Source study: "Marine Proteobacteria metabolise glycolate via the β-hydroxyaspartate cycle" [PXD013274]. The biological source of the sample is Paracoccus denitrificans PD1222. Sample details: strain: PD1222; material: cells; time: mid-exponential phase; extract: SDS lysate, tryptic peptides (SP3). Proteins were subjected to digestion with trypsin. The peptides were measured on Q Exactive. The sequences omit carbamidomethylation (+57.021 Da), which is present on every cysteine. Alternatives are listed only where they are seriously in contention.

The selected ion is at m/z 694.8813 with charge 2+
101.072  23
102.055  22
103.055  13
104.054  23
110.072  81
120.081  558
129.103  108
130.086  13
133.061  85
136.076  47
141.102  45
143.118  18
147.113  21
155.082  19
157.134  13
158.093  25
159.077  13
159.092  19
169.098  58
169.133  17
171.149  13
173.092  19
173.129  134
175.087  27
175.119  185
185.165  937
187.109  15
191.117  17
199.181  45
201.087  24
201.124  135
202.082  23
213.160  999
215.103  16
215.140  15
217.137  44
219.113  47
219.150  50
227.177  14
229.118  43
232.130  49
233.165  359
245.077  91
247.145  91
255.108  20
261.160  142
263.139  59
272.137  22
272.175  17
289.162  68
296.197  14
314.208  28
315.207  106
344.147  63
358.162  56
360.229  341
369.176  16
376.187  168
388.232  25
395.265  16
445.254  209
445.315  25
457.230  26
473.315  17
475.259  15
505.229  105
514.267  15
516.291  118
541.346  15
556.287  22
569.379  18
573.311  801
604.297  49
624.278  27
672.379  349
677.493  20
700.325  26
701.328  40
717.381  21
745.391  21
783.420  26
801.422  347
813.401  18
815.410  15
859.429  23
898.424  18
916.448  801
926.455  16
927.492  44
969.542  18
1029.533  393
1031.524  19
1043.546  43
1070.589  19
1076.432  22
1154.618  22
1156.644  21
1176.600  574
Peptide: IVFLDEVGAGVNR
Conf.: 0.99
Not ruled out: none found
Chemical formula: C62H101N17O19; Precursor error: +1.5 ppm; Matched intensity: 81%; Bonds covered: 11 of 12; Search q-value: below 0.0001; Stretches of unproven order: I1-V2
Fragment ions: y1 +R at 175.119, y2 +N at 289.162, y3 +V at 388.232, y4 +G at 445.254, y5 +A at 516.291, y6 +G at 573.311, y7 +V at 672.379, y8 +E at 801.422, y9 +D at 916.448, y10 +L at 1029.533, y11 +F at 1176.600, b2 +IV at 213.160, b3 +F at 360.229, b4 +L at 473.315, b6 +DE at 717.381, y1-NH3 at 158.093, y2-NH3 at 272.137, y6-NH3 at 556.287, a2 at 185.165, a4 at 445.315, int(LD-CO) at 201.124, int(VF-CO) at 219.150, int(LD) at 229.118, int(FL-CO) at 233.165, int(DE) at 245.077, int(VF) at 247.145, int(FL) at 261.160, int(DEV) at 344.147, int(LDE) at 358.162, int(FLD) at 376.187, int(LDEV) at 457.230, int(VFLD) at 475.259, int(FLDE) at 505.229, immonium E at 102.055, immonium F at 120.081